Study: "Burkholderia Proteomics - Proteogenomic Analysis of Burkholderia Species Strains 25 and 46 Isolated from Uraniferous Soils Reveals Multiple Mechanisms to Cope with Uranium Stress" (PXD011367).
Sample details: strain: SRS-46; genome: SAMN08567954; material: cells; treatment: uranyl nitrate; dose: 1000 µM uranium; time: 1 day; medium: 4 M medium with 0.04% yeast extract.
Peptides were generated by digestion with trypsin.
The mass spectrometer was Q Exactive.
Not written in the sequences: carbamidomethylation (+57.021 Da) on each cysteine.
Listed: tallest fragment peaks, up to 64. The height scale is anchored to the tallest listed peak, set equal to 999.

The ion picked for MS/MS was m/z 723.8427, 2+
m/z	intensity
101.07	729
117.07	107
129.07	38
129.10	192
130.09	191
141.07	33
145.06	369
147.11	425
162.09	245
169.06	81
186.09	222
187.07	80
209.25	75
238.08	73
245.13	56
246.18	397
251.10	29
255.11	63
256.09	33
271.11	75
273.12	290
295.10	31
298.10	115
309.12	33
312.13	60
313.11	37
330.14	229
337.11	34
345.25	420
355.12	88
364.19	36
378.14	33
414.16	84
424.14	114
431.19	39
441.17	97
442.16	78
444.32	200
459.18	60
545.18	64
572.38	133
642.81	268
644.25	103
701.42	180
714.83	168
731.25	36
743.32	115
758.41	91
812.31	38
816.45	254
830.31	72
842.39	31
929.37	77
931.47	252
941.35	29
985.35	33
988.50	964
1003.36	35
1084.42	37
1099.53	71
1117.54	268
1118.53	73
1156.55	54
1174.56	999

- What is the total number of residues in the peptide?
  Peptide length = 14 residues.

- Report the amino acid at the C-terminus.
  K, lysine.

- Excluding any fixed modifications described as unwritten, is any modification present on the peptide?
  The answer is no.

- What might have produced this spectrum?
  1. SGQGEGDDEQVVVK, probability 99%

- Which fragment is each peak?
  imm Q (101.07) | a2 (117.07) | y1-H2O (129.10) | y1-NH3 (130.09) | b2 (145.06) | y1 (147.11) | GE-H2O internal (169.06) | GQ internal (186.09) | GE internal (187.07) | a3 (245.13) | y2 (246.18) | b3-H2O (255.11) | b3-NH3 (256.09) | b3 (273.12) | b4-H2O (312.13) | b4-NH3 (313.11) | b4 (330.14) | y3 (345.25) | a5 (431.19) | b5-H2O (441.17) | b5-NH3 (442.16) | y4 (444.32) | b5 (459.18) | y5 (572.38) | y12-H2O++ (642.81) | y6 (701.42) | precursor-H2O++ (714.83) | y7 (816.45) | y8 (931.47) | b10-H2O (985.35) | y9 (988.50) | b10 (1003.36) | b11-H2O (1084.42) | y10-H2O (1099.53) | y10 (1117.54) | y11-H2O (1156.55) | y11 (1174.56)

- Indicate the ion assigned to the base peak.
  m/z 1174.56 is identified as y11, representing the last 11 residues (GEGDDEQVVVK), charge 1+.